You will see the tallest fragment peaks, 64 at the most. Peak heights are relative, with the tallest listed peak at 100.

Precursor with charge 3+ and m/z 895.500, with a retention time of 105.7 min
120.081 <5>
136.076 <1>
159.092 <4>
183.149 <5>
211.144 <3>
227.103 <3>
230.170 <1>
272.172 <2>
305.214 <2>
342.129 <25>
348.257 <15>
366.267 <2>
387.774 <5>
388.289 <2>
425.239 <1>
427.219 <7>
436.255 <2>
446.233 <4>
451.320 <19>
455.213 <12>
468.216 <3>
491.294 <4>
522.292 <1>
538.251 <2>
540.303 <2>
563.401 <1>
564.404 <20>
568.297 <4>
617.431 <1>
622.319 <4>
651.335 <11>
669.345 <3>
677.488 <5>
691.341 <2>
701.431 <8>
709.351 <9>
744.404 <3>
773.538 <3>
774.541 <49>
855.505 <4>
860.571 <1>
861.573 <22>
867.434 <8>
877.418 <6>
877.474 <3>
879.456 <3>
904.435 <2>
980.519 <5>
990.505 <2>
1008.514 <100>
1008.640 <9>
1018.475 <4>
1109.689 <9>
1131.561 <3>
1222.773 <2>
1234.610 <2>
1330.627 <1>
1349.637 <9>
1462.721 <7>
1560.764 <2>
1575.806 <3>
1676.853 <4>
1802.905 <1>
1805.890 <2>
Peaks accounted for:
451.320: y1
564.404: y2
677.488: y3
774.541: y4
387.774: y4^2+
861.573: y5
1008.640: y6
1109.689: y7
1222.773: y8
436.255: b1
622.319: b3
709.351: b4
1008.514: b6
1234.610: b8
1349.637: b9
1462.721: b10
1575.806: b11
1676.853: b12
691.341: b4-H2O
877.418: b5-H2O
990.505: b6-H2O
980.519: a6
183.149: int(IP-CO)
211.144: int(IP)
227.103: int(PE)
342.129: int(PED)
455.213: int(IPED)
568.297: int(PEDLL)
669.345: int(PEDLLT)
120.081: imm(F)
159.092: imm(W)
305.214: tag ion
Ranked matches:
  (+304.21)-MGESWIPEDLLTFSPILK(+304.21) (99%)
Mods: a TMTpro tag on the N-terminus and a TMTpro tag on K18; Intensity explained: 77%; Bond coverage: 14 of 17; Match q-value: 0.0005; From protein: COX15 homolog, cytochrome c oxidase assembly protein (Yeast), isoform CRA_a (Cox15, A6JHD6); Protein positions: 300-317; Species: Rattus norvegicus; Neutral mass: 2683.478 Da; Order not shown by the fragments: G2-E3, W5-I6, P7-E8

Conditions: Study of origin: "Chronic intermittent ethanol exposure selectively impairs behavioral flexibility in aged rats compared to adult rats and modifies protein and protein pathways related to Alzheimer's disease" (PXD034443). The sample was sourced from Rattus norvegicus. Sample details: material: hippocampus; time: aged (70 weeks old at start); tmt mix: ethanol gavage and water gavage rats; fraction: 13. The digest was prepared with trypsin. The peptides were measured on Q Exactive HF.